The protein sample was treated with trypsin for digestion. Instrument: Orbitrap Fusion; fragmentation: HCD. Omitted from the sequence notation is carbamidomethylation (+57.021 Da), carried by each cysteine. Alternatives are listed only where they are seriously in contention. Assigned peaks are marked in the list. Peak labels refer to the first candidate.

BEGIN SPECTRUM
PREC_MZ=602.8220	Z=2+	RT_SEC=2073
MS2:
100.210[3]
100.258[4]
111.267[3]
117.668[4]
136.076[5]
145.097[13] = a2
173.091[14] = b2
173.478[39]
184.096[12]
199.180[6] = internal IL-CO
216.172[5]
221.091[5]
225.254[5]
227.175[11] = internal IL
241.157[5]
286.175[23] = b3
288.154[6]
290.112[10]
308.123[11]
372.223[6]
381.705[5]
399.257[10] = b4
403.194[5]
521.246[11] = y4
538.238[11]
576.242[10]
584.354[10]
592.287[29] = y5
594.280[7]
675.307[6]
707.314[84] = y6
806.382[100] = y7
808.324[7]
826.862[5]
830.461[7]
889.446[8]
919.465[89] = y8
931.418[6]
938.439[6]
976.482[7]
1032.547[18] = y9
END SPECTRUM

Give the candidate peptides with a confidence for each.
* TAILVDACVSR, probability 99%

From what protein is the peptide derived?
Pyruvate decarboxylase (SJAG_04842, B6K7W8), residues 218 to 228 (not unique: other genes encoding it, 1).